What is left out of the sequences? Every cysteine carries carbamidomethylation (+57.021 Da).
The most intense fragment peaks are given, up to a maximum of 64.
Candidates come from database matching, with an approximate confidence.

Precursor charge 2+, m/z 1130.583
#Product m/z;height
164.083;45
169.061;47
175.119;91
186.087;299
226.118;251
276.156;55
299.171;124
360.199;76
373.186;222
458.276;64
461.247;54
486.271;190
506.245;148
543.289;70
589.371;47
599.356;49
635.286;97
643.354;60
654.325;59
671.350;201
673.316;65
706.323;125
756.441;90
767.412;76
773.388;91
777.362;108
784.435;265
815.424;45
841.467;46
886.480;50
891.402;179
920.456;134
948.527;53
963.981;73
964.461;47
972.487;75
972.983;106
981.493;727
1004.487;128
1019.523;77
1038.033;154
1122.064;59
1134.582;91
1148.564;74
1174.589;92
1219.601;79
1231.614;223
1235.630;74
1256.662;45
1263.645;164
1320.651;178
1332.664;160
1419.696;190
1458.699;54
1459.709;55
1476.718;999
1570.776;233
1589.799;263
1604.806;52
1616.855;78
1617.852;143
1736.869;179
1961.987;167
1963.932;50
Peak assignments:
276.16  y2 +EK
506.25  y4 +TE
635.29  y5 +E
706.32  y6 +A
777.36  y7 +A
891.40  y8 +N
1004.49  y9 +L
1174.59  y11 +GL
1231.61  y12 +G
1332.66  y13 +T
1419.70  y14 +S
1476.72  y15 +G
1589.80  y16 +I
1736.87  y17 +F
1961.99  y19 +PQ
981.49  y19 2+
1038.03  y20 2+ +L
186.09  b2 +GQ
299.17  b3 +L
671.35  b6 +PQF
784.44  b7 +I
1256.66  b13
1458.70  y15-H2O
972.49  y19-H2O 2+
972.98  y19-NH3 2+
169.06  b2-NH3
654.33  b6-NH3
767.41  b7-NH3
643.35  a6
756.44  a7
1122.06  parent-NH3 2+
226.12  internal-PQ
373.19  internal-PQF
486.27  internal-LPQF
543.29  internal-PQFIG
1459.71  y15-H2O 13C
Peptide: GQLPQFIGSTGGLLNAAETEEK
Conf.: 90%
Calculated monoisotopic mass: 2259.1383 Da | Intensity explained: 73% | Backbone bonds with an ion: 16 of 21 | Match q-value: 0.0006 | Stretches of unproven order: G1-Q2, P4-Q5, G12-L13, T19-E20, E21-K22

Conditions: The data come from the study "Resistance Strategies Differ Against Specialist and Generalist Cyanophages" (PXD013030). The sample: organism: Synechococcus; treatment: uninfected. The sample was digested using trypsin. How were the spectra acquired? On Q Exactive, using HCD.